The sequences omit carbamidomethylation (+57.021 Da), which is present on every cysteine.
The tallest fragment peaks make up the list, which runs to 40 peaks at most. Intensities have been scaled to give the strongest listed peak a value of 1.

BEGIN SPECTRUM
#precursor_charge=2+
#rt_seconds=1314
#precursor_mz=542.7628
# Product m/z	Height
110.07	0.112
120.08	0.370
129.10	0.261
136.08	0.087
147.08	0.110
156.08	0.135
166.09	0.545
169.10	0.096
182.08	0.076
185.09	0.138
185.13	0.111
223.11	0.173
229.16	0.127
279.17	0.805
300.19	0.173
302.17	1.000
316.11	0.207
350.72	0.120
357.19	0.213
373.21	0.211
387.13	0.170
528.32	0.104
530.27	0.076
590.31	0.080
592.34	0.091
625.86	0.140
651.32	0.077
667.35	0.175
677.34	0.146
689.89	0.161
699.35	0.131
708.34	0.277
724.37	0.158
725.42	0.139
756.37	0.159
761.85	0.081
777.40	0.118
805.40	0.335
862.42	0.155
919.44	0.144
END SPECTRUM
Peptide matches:
1) TRQGSFQGGF 99%
Modifications: none
Molecular formula: C47H69N15O15
Order not fixed by the main ion series: T1-S5
Labelled peaks: 120.08 Imm-F, 166.09 y1, 223.11 y2, 530.27 b5, 677.34 b6, 777.40 a7, 805.40 b7, 862.42 b8, 919.44 b9

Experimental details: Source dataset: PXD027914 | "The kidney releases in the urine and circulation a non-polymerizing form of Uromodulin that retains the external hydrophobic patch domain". Origin (species): Homo sapiens. Conditions of this sample: method: Orbitrap Fusion Lumos, chymotrypsin digest, EThcD. The digest was prepared with chymotrypsin. Fragmentation used: HCD.